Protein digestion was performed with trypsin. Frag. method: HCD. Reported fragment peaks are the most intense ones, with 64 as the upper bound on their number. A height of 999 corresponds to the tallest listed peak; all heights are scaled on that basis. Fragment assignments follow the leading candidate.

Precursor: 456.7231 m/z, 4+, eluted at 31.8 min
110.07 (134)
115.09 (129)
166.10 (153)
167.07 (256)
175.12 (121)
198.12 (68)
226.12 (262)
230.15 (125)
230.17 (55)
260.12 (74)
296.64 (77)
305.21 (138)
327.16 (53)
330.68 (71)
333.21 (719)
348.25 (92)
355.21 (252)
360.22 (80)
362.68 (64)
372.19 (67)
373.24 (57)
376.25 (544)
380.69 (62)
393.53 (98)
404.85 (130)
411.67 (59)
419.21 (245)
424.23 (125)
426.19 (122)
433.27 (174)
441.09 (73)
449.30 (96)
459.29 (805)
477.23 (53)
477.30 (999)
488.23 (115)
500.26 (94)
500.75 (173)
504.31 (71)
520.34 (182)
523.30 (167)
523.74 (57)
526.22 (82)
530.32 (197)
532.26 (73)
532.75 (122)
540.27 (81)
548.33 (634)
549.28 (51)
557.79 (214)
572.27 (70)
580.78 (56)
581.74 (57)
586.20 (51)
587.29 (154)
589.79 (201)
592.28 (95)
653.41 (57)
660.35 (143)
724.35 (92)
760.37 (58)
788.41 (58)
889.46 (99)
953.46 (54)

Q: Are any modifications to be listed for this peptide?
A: Yes. To report: a TMTpro tag on the N-terminus, phosphorylation on S10 and oxidation on M12.

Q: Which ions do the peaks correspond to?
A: 175.12 y1+ +R | 419.21 y3+ +PM(ox) | 586.20 y4+ +S(ph) | 411.67 y6++ +HV | 526.22 y8++ +TQ | 426.19 y10+++ +PQ | 376.25 b1+ +(tmtpro)-A | 477.30 b2+ +T | 548.33 b3+ +A | 355.21 y3-CH4SO+ | 488.23 y4-H3PO4+ | 587.29 y5-H3PO4+ | 724.35 y6-H3PO4+ | 362.68 y6-H3PO4++ | 953.46 y8-H3PO4+ | 477.23 y8-H3PO4++ | 581.74 y9-NH3++ | 589.79 y10-H3PO4++ | 459.29 b2-H2O+ | 530.32 b3-H2O+ | 348.25 a1+ | 449.30 a2+ | 520.34 a3+ | 198.12 int(PQ-CO) | 226.12 int(PQ) | 327.16 int(PQT) | 592.28 int(PQTQH) | 110.07 Imm-H | 305.21 whole tag

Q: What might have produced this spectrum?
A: (tmtpro)-ATAPQTQHVS(ph)PM(ox)R
Confidence in the match: almost certain, 99%

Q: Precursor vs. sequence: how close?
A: Calculation gives m/z 456.7253, hence an error of -4.9 ppm.

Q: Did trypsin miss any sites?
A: It has none.

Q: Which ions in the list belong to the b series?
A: b1, b2 and b3.

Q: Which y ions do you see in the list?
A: y1, y3, y4, y6, y8 and y10.